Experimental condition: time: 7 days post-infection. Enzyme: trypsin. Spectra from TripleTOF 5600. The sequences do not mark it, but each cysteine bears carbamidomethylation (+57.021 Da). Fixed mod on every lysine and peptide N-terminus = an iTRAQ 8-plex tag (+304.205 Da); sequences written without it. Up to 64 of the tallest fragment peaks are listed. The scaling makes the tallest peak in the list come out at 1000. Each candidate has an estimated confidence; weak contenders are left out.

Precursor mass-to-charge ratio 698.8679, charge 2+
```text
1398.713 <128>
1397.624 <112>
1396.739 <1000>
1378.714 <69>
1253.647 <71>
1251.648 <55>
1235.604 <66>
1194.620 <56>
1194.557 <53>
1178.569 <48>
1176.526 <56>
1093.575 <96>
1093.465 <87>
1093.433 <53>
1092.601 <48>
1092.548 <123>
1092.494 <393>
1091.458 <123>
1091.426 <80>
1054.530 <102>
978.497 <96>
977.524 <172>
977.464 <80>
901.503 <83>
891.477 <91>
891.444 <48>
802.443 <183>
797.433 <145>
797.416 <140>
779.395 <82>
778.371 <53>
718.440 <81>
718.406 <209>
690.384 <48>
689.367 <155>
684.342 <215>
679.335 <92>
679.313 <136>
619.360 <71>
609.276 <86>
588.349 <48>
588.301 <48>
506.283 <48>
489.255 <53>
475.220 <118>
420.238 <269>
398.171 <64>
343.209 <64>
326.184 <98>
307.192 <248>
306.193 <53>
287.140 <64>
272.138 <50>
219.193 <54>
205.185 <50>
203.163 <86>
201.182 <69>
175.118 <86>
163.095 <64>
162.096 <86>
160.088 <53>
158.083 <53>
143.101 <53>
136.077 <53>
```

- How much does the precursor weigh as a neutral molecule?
  Neutral mass = 2 × (m/z − 1.00728) = 1395.721 Da.

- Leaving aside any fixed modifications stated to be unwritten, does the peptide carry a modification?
  No, none.

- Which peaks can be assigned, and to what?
  y1 = 175.118 | y3 = 343.209 | y5 = 619.360 | y9²⁺ = 489.255 | b1 = 420.238 | b4 = 679.313 | b6 = 891.477 | b7 = 1054.530 | y3-NH3 = 326.184 | precursor = 1396.739 | imm Y = 136.077

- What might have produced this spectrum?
  DGSDVIYPAR
Reliability: confident, 99%

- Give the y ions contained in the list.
  y1, y3, y5 and y9.

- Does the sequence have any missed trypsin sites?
  There are none.